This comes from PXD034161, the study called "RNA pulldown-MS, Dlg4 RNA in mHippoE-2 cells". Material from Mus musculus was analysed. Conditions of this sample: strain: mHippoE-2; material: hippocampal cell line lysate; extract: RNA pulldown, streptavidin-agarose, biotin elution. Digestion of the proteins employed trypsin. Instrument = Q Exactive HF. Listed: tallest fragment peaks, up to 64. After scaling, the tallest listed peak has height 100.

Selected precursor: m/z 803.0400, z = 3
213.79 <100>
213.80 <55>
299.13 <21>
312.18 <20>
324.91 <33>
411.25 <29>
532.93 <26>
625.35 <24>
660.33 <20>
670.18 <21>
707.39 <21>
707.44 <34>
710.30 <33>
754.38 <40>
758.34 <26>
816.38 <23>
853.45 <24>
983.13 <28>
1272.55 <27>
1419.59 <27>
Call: QSPNSYVVIM(ox)N(deam)GSC(cam)VEVDVHR
Posterior probability: 85%
Could also be: another sequence or form (prob. 15%)
Modified residues: oxidation on M10, deamidation on N11 and carbamidomethylation on C14; Molecular formula: C100H159N29O36S2; Theoretical neutral mass: 2406.0944 Da; Error: +1.6 ppm; Share of listed intensity explained: 50%; Species: Mus musculus; Precursor neutral mass: 2406.098 Da
Peak annotations:
* 754.38 = y6+
* 710.30 = y12++
* 411.25 = y3+
* 1272.55 = y11+
* 1419.59 = y12+
* 758.34 = b7-H2O+
* 853.45 = y7+
* 625.35 = y5+
* 816.38 = y14++
* 299.13 = internal SPN
* 660.33 = internal PNSYVV
* 312.18 = y2+